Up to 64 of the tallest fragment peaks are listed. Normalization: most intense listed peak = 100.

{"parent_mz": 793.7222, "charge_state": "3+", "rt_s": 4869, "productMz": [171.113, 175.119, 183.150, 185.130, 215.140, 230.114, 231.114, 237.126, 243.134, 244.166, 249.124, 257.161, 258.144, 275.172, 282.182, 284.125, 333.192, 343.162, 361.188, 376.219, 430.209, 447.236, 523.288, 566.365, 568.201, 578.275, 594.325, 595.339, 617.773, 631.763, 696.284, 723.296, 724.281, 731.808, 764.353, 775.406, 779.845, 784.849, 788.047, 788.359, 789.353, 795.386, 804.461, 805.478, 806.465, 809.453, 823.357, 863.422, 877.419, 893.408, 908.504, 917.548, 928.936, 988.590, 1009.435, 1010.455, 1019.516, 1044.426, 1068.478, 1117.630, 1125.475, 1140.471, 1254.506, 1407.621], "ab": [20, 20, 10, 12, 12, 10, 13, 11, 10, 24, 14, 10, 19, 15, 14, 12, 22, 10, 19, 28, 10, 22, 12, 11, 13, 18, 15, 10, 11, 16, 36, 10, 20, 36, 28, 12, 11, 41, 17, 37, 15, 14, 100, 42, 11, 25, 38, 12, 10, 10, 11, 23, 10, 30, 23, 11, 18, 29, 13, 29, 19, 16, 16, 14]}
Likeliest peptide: (ac)-KGDTFSC(cam)MVGHEALPLAFTQK
Chance of being right: 90%
PTMs: acetylation on the N-terminus and carbamidomethylation on C7; Chemical formula: C105H163N27O32S2; Intensity explained: 47%; Cleavages seen: 11 of 20; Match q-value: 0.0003; Protein match: Immunoglobulin heavy constant alpha 1 (IGHA1, P01876); Location: 307-327; Species: Homo sapiens; Order taken from the database: G2-D3, T4-G10, P15-L16, Q20-K21
What each peak is: 275.172 y2+, 376.219 y3+, 523.288 y4+, 594.325 y5+, 804.461 y7+, 917.548 y8+, 988.590 y9+, 1117.630 y10+, 171.113 b1+, 343.162 b3+, 1125.475 b10+, 631.763 b11++, 696.284 b12++, 731.808 b13++, 788.359 b14++, 893.408 b16++, 928.936 b17++, 257.161 y2-H2O+, 258.144 y2-NH3+, 723.296 b13-NH3++, 779.845 b14-NH3++, 788.047 precursor-NH3+++, 185.130 internal-AL, 230.114 internal-TQ, 231.114 internal-MV, 249.124 internal-TF, 282.182 internal-ALP

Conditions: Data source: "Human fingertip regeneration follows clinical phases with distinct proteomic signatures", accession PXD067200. Sample origin: Homo sapiens. Sample details: material: wound fluid; clinical group: fingertip amputation wound; treatment: silicone finger cap. The peptides result from digestion with trypsin. Which instrument? Q Exactive HF.